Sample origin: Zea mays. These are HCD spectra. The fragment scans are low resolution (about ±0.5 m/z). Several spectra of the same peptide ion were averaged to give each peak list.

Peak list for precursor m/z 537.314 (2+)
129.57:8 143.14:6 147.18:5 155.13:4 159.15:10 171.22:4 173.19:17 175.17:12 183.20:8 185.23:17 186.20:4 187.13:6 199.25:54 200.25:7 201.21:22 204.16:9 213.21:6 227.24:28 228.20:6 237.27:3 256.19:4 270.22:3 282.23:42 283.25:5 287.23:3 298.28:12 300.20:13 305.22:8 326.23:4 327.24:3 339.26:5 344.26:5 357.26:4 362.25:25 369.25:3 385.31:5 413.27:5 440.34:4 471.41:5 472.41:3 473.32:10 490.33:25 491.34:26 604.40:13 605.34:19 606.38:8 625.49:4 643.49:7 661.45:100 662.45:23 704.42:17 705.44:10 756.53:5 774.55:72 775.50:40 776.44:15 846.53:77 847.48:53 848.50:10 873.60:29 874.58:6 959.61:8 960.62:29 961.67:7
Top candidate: LSVLGLEGTGK
Estimated confidence: firm, 99%
Mods: none
Chemical formula: C47H84N12O16
Share of listed intensity explained: 53%
Backbone bonds with an ion: 10 of 10
Fragment ions: y1 147.18, a2 173.19, b2-H2O 183.20, y2-NH3 187.13, b2 201.21, y2 204.16, b3-H2O 282.23, y3-H2O 287.23, b3 300.20, y3 305.22, y4-H2O 344.26, y4 362.25, a4 385.31, b4 413.27, y5-H2O 473.32, y5 491.34, y6 604.40, y7-H2O 643.49, y7 661.45, y7 M+1 662.45, y8-H2O 756.53, y8 774.55, y8 M+1 775.50, y9 873.60, y9 M+1 874.58, y10 960.62, y10 M+1 961.67